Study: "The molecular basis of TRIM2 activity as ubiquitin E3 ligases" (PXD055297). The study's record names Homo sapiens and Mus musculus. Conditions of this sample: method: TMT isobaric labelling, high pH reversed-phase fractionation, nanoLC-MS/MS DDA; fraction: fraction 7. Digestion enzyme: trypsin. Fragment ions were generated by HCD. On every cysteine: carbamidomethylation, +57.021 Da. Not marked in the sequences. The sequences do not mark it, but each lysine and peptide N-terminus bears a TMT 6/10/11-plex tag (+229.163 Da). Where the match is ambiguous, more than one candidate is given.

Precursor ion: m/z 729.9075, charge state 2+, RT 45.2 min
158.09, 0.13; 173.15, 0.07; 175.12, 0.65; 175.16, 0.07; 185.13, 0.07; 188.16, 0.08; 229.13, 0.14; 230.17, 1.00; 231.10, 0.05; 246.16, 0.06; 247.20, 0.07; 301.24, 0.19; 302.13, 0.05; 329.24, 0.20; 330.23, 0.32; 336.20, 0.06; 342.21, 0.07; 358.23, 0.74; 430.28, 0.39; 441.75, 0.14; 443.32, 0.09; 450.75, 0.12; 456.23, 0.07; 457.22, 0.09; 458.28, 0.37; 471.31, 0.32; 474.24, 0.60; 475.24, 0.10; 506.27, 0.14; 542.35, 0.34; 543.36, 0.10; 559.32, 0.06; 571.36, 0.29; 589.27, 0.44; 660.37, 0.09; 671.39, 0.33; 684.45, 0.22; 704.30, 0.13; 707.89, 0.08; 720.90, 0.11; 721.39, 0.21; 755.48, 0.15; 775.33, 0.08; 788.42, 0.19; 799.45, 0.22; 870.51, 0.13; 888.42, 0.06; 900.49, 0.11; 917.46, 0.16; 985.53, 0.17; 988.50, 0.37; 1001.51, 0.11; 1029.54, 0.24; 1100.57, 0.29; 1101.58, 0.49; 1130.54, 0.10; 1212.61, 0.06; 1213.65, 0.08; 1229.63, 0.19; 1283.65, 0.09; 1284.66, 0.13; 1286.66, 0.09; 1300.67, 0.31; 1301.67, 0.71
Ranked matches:
1. QLAEQTEALAR: 0.99
PTMs: only the fixed ones; Molecular formula: C59[13C]4H108N17[15N]O21; Monoisotopic mass: 1457.8041 Da; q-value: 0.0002; Species: Mus musculus; Neutral mass: 1457.800 Da; Stretches of unproven order: none
Fragment ions: y1-NH3+ 158.09, y1+ 175.12, int LA 185.13, y2-NH3+ 229.13, intact tag 230.17, int TE 231.10, y2+ 246.16, int TEA 302.13, a1+ 330.23, y3-NH3+ 342.21, b1+ 358.23, y4+ 430.28, a2+ 443.32, b2+ 471.31, b3+ 542.35, y5+ 559.32, y6+ 660.37, b4+ 671.39, prec-H2O++ 720.90, prec-NH3++ 721.39, y7+ 788.42, b5+ 799.45, b6+ 900.49, y8+ 917.46, y9+ 988.50, b7+ 1029.54, b8+ 1100.57, y10+ 1101.58, b9+ 1213.65